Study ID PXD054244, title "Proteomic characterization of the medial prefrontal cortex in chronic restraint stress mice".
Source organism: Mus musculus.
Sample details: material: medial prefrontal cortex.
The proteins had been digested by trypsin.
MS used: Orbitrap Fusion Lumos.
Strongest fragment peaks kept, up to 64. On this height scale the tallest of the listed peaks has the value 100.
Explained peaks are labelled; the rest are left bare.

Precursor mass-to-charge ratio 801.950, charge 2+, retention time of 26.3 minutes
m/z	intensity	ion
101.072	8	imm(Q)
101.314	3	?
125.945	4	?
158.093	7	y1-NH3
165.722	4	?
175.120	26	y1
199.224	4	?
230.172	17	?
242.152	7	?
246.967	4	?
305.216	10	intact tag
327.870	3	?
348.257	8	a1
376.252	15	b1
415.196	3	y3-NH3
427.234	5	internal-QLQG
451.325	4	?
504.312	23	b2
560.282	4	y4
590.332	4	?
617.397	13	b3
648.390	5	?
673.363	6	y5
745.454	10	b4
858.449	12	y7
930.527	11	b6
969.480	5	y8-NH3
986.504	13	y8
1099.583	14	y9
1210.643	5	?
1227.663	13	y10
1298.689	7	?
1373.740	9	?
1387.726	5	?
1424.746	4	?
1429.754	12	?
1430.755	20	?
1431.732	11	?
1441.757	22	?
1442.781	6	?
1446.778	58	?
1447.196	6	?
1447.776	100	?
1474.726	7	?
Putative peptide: (+304.21)-AQLQGQLQQER
Reliability: confident
Modifications: a TMTpro tag on the N-terminus
Theoretical neutral mass: 1601.8810 Da
Explained intensity: 39%
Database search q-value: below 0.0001
Source protein: Rootletin (Crocc, Q8CJ40)
Location: 1015-1025
Observed mass: 1601.885 Da
Order taken from the database: G5-Q6, Q8-E10